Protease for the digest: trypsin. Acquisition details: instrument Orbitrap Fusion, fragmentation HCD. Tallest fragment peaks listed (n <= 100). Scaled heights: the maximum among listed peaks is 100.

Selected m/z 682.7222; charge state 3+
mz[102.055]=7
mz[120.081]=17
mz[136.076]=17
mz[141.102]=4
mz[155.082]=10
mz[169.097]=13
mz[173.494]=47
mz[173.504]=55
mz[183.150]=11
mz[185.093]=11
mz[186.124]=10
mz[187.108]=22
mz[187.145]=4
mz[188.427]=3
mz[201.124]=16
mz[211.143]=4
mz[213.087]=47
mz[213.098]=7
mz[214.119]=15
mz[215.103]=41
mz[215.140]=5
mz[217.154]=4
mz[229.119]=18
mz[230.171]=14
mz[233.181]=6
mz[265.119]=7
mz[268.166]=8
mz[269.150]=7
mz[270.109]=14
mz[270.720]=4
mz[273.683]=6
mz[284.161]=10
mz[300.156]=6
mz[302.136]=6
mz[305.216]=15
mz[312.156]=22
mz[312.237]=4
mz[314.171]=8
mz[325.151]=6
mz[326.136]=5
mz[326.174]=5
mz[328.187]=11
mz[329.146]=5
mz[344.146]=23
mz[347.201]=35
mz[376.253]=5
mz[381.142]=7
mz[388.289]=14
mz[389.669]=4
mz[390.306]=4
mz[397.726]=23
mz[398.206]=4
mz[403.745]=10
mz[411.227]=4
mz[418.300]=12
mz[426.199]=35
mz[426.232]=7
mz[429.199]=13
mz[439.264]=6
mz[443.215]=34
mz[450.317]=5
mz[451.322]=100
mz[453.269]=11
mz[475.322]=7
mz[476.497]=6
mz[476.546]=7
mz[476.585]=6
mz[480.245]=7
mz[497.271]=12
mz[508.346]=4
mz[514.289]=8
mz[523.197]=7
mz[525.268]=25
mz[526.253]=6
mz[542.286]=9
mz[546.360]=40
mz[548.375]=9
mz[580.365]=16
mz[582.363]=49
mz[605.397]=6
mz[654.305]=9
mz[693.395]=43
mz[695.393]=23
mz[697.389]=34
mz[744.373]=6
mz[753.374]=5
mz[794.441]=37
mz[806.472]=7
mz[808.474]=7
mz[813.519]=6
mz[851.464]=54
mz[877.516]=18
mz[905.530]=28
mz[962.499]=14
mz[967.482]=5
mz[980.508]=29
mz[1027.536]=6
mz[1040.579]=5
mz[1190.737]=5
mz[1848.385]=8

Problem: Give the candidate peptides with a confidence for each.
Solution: [TMTpro]-IGAM[Oxidation]LAYTPLDEK[TMTpro]
Match confidence: very high, 99%

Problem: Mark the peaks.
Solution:
102.055,E immonium
136.076,Y immonium
305.216,tag ion
326.174,int(PLD)
390.306,a1
418.300,b1
451.322,y1
453.269,y5²⁺
475.322,b2
546.360,b3
580.365,y2
693.395,b4
695.393,y3
806.472,b5
808.474,y4
813.519,b6-CH4SO
877.516,b6
905.530,y5
1040.579,b7

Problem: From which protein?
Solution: Mortality factor 4-like protein 1 (Morf4l1, P60762), residues 309 to 321; number of other genes with the same peptide: 1.

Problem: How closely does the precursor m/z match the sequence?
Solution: From the calculated m/z, 682.7194, an error of +4.1 ppm follows.

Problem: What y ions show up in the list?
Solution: y1, y2, y3, y4 and y5.

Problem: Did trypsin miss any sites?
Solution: Zero missed sites.